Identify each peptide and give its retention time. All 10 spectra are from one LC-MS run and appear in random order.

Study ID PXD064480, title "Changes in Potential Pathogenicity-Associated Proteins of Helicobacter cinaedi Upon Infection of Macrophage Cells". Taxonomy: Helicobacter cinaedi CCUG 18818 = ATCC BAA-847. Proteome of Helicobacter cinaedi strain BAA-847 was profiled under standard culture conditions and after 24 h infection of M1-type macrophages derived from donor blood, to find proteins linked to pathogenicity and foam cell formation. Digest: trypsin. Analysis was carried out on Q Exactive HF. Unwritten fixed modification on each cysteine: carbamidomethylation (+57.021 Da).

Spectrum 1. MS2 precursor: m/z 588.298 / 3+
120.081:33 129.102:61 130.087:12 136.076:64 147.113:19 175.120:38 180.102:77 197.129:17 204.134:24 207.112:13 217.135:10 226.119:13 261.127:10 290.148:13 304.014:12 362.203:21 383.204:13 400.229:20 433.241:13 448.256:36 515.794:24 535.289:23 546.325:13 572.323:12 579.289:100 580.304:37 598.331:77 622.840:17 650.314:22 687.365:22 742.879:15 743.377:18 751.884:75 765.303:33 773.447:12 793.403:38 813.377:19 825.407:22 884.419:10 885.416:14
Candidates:
1. LM[Oxidation]EEVDRYIPTPQR (0.99)
Peak assignments: 136.076 -> imm. Y | 175.120 -> y1 | 197.129 -> b2-64 | 261.127 -> b2 | 383.204 -> y3-17 | 400.229 -> y3 | 515.794 -> y8^2 | 598.331 -> y5 | 622.840 -> y10^2 | 687.365 -> y11^2 | 742.879 -> y12-18^2 | 743.377 -> y12-17^2 | 751.884 -> y12^2 | 793.403 -> y13-64^2 | 825.407 -> y13^2
Likely interfering peptide: GYKGEDDIAYDSPFGK, 3+, precursor 587.94. Ions: 147.113 -> y1 | 204.134 -> y2 | 448.256 -> y4 | 535.289 -> y5 | 650.314 -> y6 | 765.303 -> b7 | 813.377 -> y7 | 884.419 -> y8
Recorded at 72.7 min

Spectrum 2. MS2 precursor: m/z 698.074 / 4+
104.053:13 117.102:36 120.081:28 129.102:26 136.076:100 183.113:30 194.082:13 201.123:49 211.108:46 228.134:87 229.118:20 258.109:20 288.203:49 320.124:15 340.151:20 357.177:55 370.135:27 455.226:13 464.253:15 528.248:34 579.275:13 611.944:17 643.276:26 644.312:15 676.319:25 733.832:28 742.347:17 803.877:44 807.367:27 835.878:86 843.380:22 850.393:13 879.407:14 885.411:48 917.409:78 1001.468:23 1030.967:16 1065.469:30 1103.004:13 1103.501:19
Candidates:
1. VQEVEGSGGIYGFDASKGEHVDSM[Oxidation]FK (0.99)
Peak assignments: 104.053 -> imm. M | 120.081 -> imm. F | 129.102 -> y1-18 | 136.076 -> imm. Y | 201.123 -> internal EV-28 | 211.108 -> b2-17 | 228.134 -> b2 | 229.118 -> internal EV | 258.109 -> internal QE | 320.124 -> internal GFD | 340.151 -> b3-17 | 357.177 -> b3 | 464.253 -> y4-64 | 528.248 -> y4 | 579.275 -> y5-64 | 611.944 -> y16^3 | 643.276 -> y5 | 676.319 -> y12^2 | 733.832 -> y13^2 | 742.347 -> y6 | 803.877 -> y15-64^2 | 807.367 -> y14^2 | 835.878 -> y15^2 | 843.380 -> b9 | 879.407 -> y7 | 885.411 -> y16-64^2 | 917.409 -> y16^2 | 1001.468 -> y9-64 | 1030.967 -> y19^2 | 1065.469 -> y9 | 1103.004 -> y21^2 | 1103.501 -> y21^2 iso1
Recorded at 77.6 min

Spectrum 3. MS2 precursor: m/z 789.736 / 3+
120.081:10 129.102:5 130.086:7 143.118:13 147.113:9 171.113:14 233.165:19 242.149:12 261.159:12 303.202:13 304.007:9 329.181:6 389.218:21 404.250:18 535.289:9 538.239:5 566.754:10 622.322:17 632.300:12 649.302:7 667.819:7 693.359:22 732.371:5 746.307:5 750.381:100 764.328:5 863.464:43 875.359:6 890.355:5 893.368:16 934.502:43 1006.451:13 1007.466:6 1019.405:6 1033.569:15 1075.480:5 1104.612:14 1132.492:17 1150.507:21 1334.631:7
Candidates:
1. FIQMEDEISGIAVALGASMTGVK (0.99)
Peak assignments: 120.081 -> imm. F | 129.102 -> y1-18 | 130.086 -> y1-17 | 143.118 -> internal GI-28 | 147.113 -> y1 | 171.113 -> internal GI | 233.165 -> a2 | 242.149 -> internal IQ | 261.159 -> b2 | 303.202 -> y3 | 329.181 -> internal SGIA | 389.218 -> b3 | 404.250 -> y4 | 535.289 -> y5 | 622.322 -> y6 | 649.302 -> b5 | 693.359 -> y7 | 732.371 -> y8-18 | 750.381 -> y8 | 764.328 -> b6 | 863.464 -> y9 | 875.359 -> b7-18 | 893.368 -> b7 | 934.502 -> y10 | 1006.451 -> b8 | 1033.569 -> y11 | 1075.480 -> b9-18 | 1104.612 -> y12 | 1132.492 -> b10-18 | 1150.507 -> b10 | 1334.631 -> b12
Recorded at 126.7 min

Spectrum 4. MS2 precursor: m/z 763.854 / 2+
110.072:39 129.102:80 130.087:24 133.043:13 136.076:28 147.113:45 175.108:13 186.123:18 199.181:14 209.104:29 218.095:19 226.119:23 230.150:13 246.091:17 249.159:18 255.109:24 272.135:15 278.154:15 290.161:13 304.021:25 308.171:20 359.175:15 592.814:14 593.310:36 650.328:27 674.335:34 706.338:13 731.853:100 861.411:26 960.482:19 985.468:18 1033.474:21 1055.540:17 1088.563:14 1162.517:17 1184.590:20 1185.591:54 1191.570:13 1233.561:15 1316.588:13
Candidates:
1. DRPAYAMIDEAM[Oxidation]K (0.99)
Peak assignments: 129.102 -> y1-18 | 130.087 -> y1-17 | 136.076 -> imm. Y | 147.113 -> y1 | 230.150 -> y2-64 | 255.109 -> b2-17 | 272.135 -> b2 | 674.335 -> y12-64^2 | 706.338 -> y12^2 | 731.853 -> precursor-64^2 | 1033.474 -> b9 | 1162.517 -> b10 | 1191.570 -> y11-64 | 1233.561 -> b11 | 1316.588 -> b12-64
Recorded at 64.5 min

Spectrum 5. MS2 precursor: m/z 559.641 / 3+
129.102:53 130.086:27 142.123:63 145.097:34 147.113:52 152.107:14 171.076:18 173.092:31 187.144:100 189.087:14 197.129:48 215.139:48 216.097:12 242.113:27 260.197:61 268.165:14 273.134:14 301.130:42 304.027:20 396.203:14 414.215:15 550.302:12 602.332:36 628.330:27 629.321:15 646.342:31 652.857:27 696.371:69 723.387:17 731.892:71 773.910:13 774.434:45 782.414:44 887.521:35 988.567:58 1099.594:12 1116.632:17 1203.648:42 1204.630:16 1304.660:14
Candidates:
1. ITASTSQTLKQEELK (0.99)
Peak assignments: 129.102 -> y1-18 | 130.086 -> y1-17 | 145.097 -> internal TA-28 | 147.113 -> y1 | 171.076 -> internal ST-18 | 173.092 -> internal TA | 187.144 -> a2 | 189.087 -> internal ST | 197.129 -> b2-18 | 215.139 -> b2 | 216.097 -> internal SQ | 260.197 -> y2 | 268.165 -> b3-18 | 550.302 -> y9-17^2 | 602.332 -> y10^2 | 628.330 -> y5-18 | 646.342 -> y5 | 652.857 -> y11^2 | 696.371 -> y12^2 | 731.892 -> y13^2 | 774.434 -> y6 | 782.414 -> y14^2 | 887.521 -> y7 | 988.567 -> y8 | 1099.594 -> y9-17 | 1116.632 -> y9 | 1203.648 -> y10
Recorded at 46.0 min

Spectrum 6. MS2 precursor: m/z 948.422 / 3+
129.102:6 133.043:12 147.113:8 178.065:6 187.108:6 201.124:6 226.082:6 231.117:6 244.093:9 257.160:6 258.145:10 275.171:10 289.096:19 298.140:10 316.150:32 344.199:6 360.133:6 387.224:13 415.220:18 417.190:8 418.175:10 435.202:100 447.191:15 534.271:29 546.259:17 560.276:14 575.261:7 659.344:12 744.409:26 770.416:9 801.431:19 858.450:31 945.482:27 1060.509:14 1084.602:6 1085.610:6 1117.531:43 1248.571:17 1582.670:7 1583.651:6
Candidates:
1. VTDVMICAGASGVSSCMGDSGGPLVCQK (0.99)
Peak assignments: 129.102 -> y1-18 | 133.043 -> imm. C(cam) | 147.113 -> y1 | 187.108 -> internal VS | 201.124 -> b2 | 231.117 -> internal VM | 257.160 -> y2-18 | 258.145 -> y2-17 | 275.171 -> y2 | 289.096 -> internal CQ | 298.140 -> b3-18 | 316.150 -> b3 | 344.199 -> internal VMI | 360.133 -> internal CAGA | 387.224 -> a4 | 415.220 -> b4 | 417.190 -> y3-18 | 418.175 -> y3-17 | 435.202 -> y3 | 447.191 -> internal TDVM | 534.271 -> y4 | 546.259 -> b5 | 659.344 -> b6 | 744.409 -> y6 | 801.431 -> y7 | 858.450 -> y8 | 945.482 -> y9 | 1060.509 -> y10 | 1117.531 -> y11 | 1248.571 -> y12 | 1582.670 -> y15
Recorded at 102.0 min

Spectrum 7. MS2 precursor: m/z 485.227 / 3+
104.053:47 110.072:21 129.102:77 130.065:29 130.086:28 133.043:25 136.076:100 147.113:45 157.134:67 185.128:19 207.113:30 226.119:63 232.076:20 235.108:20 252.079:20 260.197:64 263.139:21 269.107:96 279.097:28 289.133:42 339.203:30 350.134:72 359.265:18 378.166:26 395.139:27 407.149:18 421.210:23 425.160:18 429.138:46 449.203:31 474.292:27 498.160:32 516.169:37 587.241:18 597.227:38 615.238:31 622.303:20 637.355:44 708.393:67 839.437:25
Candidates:
1. MHCSVMAYDVIK (0.99)
Peak assignments: 104.053 -> imm. M | 110.072 -> imm. H | 129.102 -> y1-18 | 130.086 -> y1-17 | 133.043 -> imm. C(cam) | 136.076 -> imm. Y | 147.113 -> y1 | 207.113 -> internal AY-28 | 235.108 -> internal AY | 260.197 -> y2 | 269.107 -> b2 | 279.097 -> internal YD | 350.134 -> internal AYD | 359.265 -> y3 | 378.166 -> internal YDV | 429.138 -> b3 | 449.203 -> internal AYDV | 474.292 -> y4 | 498.160 -> b4-18 | 516.169 -> b4 | 587.241 -> a5 | 597.227 -> b5-18 | 615.238 -> b5 | 637.355 -> y5 | 708.393 -> y6 | 839.437 -> y7
Recorded at 68.4 min

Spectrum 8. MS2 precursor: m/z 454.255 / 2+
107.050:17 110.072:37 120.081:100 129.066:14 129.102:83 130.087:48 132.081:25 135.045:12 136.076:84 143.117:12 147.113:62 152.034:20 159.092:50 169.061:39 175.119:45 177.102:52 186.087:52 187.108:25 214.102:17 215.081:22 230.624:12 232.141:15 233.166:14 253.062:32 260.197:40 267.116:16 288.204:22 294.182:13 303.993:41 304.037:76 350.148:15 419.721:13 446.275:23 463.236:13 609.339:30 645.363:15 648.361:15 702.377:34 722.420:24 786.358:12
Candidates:
1. GQLYWLK (0.99)
Peak assignments: 129.102 -> y1-18 | 130.087 -> y1-17 | 136.076 -> imm. Y | 147.113 -> y1 | 159.092 -> imm. W | 169.061 -> b2-17 | 186.087 -> b2 | 260.197 -> y2 | 446.275 -> y3 | 463.236 -> internal LYW | 609.339 -> y4 | 722.420 -> y5
Recorded at 81.8 min

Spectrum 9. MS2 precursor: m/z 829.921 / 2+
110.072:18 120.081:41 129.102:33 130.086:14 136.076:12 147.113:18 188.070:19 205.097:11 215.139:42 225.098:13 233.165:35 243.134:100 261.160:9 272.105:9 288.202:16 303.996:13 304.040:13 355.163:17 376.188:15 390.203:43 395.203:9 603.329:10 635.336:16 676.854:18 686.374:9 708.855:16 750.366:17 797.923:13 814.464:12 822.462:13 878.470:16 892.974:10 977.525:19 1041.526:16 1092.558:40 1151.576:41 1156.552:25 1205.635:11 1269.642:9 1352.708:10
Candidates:
1. LEFIDYKDVEM[Oxidation]LK (0.99)
Peak assignments: 120.081 -> imm. F | 129.102 -> y1-18 | 130.086 -> y1-17 | 136.076 -> imm. Y | 147.113 -> y1 | 215.139 -> a2 | 233.165 -> internal FI-28 | 243.134 -> b2 | 261.160 -> internal FI | 376.188 -> internal FID | 390.203 -> b3 | 635.336 -> y5 | 676.854 -> y11-64^2 | 686.374 -> y6-64 | 708.855 -> y11^2 | 750.366 -> y6 | 797.923 -> precursor-64^2 | 814.464 -> y7-64 | 878.470 -> y7 | 977.525 -> y8-64 | 1041.526 -> y8 | 1092.558 -> y9-64 | 1156.552 -> y9 | 1205.635 -> y10-64 | 1269.642 -> y10 | 1352.708 -> y11-64
Recorded at 100.2 min

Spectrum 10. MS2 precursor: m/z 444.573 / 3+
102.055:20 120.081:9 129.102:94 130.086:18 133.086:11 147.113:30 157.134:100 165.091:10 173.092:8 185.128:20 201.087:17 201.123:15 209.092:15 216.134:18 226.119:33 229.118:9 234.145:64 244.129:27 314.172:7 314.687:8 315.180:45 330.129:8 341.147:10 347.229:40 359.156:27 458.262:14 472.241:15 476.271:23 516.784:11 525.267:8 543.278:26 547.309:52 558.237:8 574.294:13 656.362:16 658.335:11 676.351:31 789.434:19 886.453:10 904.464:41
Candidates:
1. ALDKDIEAELSK (0.99)
Peak assignments: 102.055 -> imm. E | 129.102 -> y1-18 | 130.086 -> y1-17 | 147.113 -> y1 | 157.134 -> a2 | 173.092 -> internal EA-28 | 185.128 -> b2 | 201.087 -> internal EA | 201.123 -> internal LS | 216.134 -> y2-18 | 229.118 -> internal LD | 234.145 -> y2 | 244.129 -> internal DK | 314.172 -> internal IEA | 330.129 -> internal EAE | 347.229 -> y3 | 359.156 -> internal DKD | 458.262 -> y4-18 | 472.241 -> internal LDKD | 476.271 -> y4 | 516.784 -> y9^2 | 525.267 -> b5-18 | 543.278 -> b5 | 547.309 -> y5 | 574.294 -> y10^2 | 656.362 -> b6 | 658.335 -> y6-18 | 676.351 -> y6 | 789.434 -> y7 | 886.453 -> y8-18 | 904.464 -> y8
Recorded at 71.5 min